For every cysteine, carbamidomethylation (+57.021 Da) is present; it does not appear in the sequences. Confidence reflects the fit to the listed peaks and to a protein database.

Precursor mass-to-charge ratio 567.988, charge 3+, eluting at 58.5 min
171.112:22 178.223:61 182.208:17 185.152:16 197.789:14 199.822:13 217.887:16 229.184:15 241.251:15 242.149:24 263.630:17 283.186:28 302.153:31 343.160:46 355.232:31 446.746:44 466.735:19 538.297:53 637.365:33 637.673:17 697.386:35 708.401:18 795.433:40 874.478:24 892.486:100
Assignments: b2 (171.112), b3 (242.149), int(LND) (343.160), b4 (355.232), y8++ (446.746), y4 (538.297), y5 (637.365), b7 (697.386), y6 (708.401), y7 (795.433), y8-H2O (874.478), y8 (892.486)
First choice: VAAILNDLPSAVYISR - high
PTMs: none
Calculated mass: 1700.9461 Da
Matched intensity: 63%
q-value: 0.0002
From protein: Glutamine ABC transporter, glutamine-binding periplasmic protein (MSMEI_6417, I7FV77)
Species: Mycolicibacterium smegmatis
Residues the ladder does not order: V1-A2, L5-D7, Y13-R16

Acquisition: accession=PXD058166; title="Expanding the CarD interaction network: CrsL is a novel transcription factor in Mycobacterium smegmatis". The origin of the sample is Mycolicibacterium smegmatis. Proteins were cut into peptides with trypsin. Spectra were recorded on Orbitrap Fusion Lumos using HCD fragmentation.